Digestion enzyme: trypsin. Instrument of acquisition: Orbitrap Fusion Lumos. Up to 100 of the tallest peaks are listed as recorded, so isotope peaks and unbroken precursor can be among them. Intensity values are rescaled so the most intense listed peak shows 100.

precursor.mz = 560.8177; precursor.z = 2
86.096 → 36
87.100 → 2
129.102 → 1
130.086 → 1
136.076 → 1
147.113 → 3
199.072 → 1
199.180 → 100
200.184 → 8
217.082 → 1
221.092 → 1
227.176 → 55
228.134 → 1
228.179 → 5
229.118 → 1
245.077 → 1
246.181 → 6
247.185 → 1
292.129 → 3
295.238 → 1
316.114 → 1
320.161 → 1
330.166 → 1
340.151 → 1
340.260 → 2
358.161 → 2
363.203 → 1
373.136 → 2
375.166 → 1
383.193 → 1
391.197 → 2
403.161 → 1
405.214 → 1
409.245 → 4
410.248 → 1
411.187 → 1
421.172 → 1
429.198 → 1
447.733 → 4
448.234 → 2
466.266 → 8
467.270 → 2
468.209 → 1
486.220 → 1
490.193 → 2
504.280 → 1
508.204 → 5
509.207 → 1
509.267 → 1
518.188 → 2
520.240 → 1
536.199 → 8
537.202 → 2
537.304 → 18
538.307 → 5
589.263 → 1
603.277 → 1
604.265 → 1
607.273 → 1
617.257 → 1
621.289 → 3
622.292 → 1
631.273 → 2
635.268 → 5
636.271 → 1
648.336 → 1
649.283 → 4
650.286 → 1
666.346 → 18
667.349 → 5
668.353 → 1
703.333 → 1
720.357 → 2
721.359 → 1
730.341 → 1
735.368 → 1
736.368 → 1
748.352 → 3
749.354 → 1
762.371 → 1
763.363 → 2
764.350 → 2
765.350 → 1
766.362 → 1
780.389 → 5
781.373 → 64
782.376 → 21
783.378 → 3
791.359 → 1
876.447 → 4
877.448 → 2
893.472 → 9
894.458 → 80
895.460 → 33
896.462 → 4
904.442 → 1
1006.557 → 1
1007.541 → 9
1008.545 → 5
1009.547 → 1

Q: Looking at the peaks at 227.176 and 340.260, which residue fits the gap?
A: Measured gap 113.084 versus residue mass 113.084: a match to leucine or isoleucine (L/I).

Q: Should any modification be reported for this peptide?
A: Yes, the peptide carries deamidation on N4.

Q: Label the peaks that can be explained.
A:
ion	m/z
imm. L/I	86.096
imm. L/I M+1	87.100
y1-H2O	129.102
y1-NH3	130.086
imm. Y	136.076
y1	147.113
a2	199.180
a2 M+1	200.184
N(+0.98)E-CO internal	217.082
GY internal	221.092
b2	227.176
b2 M+1	228.179
LN(+0.98) internal	229.118
N(+0.98)E internal	245.077
y2	246.181
y2 M+1	247.185
AGY internal	292.129
N(+0.98)EA internal	316.114
GYV internal	320.161
LN(+0.98)E-H2O internal	340.151
b3	340.260
LN(+0.98)E internal	358.161
N(+0.98)EAG internal	373.136
AGYV internal	391.197
y3	409.245
y3 M+1	410.248
EAGY internal	421.172
LN(+0.98)EA internal	429.198
y8(2+)	447.733
y8(2+) M+1	448.234
y4	466.266
y4 M+1	467.270
y5	537.304
y5 M+1	538.307
y6-H2O	648.336
y6	666.346
y6 M+1	667.349
y6 M+2	668.353
y7-H2O	763.363
y7-NH3	764.350
y7-NH3 M+1	765.350
y7	781.373
y7 M+1	782.376
y7 M+2	783.378
y8-H2O	876.447
y8-H2O M+1	877.448
y8	894.458
y8 M+1	895.460
y8 M+2	896.462
y9	1007.541
y9 M+1	1008.545
y9 M+2	1009.547

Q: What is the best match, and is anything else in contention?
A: LLLN(+0.98)EAGYVK
Certainty: 99%

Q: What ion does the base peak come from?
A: m/z 199.180 is a2: the first 2 residues (LL), charge 1+, minus CO.

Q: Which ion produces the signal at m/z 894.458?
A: m/z 894.458 is labelled y8, which refers to the last 8 residues (LNEAGYVK), charge 1+.

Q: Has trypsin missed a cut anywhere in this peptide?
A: Missed sites: 0.

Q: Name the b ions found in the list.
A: b2 and b3.